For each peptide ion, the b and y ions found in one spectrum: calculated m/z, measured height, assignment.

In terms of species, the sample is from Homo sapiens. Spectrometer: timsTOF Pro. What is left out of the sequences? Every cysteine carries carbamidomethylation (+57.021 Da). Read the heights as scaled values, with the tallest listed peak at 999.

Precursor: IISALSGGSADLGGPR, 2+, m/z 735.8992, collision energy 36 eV
314.207	853	b3
385.245	527	b4
386.215	513	y4
498.329	694	b5
499.299	645	y5
614.326	423	y6
685.363	611	y7
772.395	618	y8
829.416	389	y9
886.438	895	y10
973.470	999	y11
1086.554	395	y12
1157.591	326	y13
1244.623	437	y14

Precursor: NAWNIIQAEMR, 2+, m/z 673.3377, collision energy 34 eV
372.167	581	b3
486.210	786	b4
506.239	329	y4
599.294	440	b5
634.298	360	y5
747.382	999	y6
840.436	226	b7
860.466	364	y7
974.509	218	y8
1160.588	115	y9
1231.625	222	y10

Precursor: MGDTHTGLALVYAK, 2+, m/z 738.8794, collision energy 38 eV
381.213	650	y3
542.203	363	b5
700.272	486	b7
777.487	157	y7
813.356	274	b8
834.508	999	y8
884.393	315	b9
935.556	356	y9
997.477	452	b10
1072.615	410	y10
1096.546	575	b11
1259.609	342	b12

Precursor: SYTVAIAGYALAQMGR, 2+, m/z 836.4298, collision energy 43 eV
251.103	339	b2
352.150	295	b3
363.181	148	y3
451.219	259	b4
491.239	145	y4
522.256	335	b5
562.277	253	y5
635.340	107	b6
675.361	412	y6
706.377	272	b7
746.398	548	y7
763.398	16	b8
909.461	246	y8
926.462	45	b9
966.483	839	y9
997.499	100	b10
1037.520	999	y10
1150.604	278	y11
1221.641	251	y12
1320.709	79	y13
1421.757	120	y14

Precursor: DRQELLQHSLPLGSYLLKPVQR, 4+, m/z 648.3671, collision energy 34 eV
499.299	999	y4
508.816	843	y8++
554.281	587	b9++
610.823	464	b10++
627.394	601	y5
637.385	748	y11++
642.321	256	b5
685.911	317	y12++
715.891	601	b12++
740.478	701	y6
742.453	322	y13++
744.402	719	b13++
755.405	360	b6
785.969	535	y14++
787.918	459	b14++
853.562	312	y7
869.450	781	b15++
883.463	303	b7
918.528	644	y16++
925.992	298	b16++
982.534	303	b17++
1016.625	223	y8
1103.657	440	y9
1144.642	421	b20++
1220.638	142	b10
1370.815	71	y12

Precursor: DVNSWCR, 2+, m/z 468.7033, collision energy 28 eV
329.146	418	b3
335.150	501	y2
521.229	368	y3
608.261	568	y4
722.304	999	y5
821.372	259	y6

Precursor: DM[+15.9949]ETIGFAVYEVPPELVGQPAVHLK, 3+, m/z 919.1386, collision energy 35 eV
392.112	999	b3
397.256	691	y3
493.160	191	b4
606.244	698	b5
664.414	889	y6
692.901	881	y13++
810.334	338	b7
849.494	639	y8
881.371	448	b8
888.488	485	y16++
938.022	463	y17++
948.562	404	y9
973.541	654	y18++
980.439	551	b9
1075.586	749	y20++
1132.128	595	y21++
1182.652	624	y22++
1272.545	242	b11